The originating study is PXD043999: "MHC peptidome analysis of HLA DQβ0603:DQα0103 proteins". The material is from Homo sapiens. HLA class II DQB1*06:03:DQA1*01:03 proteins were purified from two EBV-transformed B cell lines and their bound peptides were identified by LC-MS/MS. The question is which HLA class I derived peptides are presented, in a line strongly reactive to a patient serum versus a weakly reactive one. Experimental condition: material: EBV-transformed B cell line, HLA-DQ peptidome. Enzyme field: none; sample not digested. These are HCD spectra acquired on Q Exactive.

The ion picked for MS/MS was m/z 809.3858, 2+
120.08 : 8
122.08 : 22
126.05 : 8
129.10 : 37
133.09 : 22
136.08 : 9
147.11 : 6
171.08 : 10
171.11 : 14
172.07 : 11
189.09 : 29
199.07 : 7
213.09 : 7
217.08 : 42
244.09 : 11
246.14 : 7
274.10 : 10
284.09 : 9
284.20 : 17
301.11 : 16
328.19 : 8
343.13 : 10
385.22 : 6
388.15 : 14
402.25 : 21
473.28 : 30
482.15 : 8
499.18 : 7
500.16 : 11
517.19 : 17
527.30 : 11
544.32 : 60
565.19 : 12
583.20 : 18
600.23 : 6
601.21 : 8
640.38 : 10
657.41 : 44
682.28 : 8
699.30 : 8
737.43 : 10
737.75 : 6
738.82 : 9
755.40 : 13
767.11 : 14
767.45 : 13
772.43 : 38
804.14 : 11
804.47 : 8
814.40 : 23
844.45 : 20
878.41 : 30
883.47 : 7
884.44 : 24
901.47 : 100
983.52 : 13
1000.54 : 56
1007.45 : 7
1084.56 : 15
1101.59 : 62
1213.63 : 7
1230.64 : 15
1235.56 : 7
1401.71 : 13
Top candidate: SEGNETVEDIAARLN [99%]
Elemental formula: C65H108N20O28
Theoretical neutral mass: 1616.7642 Da
Share of listed intensity explained: 65%
Backbone bonds with an ion: 12 of 14
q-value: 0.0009
Precursor neutral mass: 1616.757 Da
Peak annotations: 172.07 [int GN], 189.09 [a2], 199.07 [b2-H2O], 217.08 [b2], 244.09 [int NE], 246.14 [y2], 274.10 [b3], 301.11 [int EGN], 385.22 [y3-NH3], 388.15 [b4], 402.25 [y3], 473.28 [y4], 499.18 [b5-H2O], 500.16 [b5-NH3], 517.19 [b5], 527.30 [y5-NH3], 544.32 [y5], 600.23 [b6-H2O], 601.21 [b6-NH3], 640.38 [y6-NH3], 657.41 [y6], 699.30 [b7-H2O], 755.40 [y7-NH3], 772.43 [y7], 883.47 [y8-H2O], 884.44 [y8-NH3], 901.47 [y8], 983.52 [y9-NH3], 1000.54 [y9], 1084.56 [y10-NH3], 1101.59 [y10], 1230.64 [y11], 1401.71 [y13]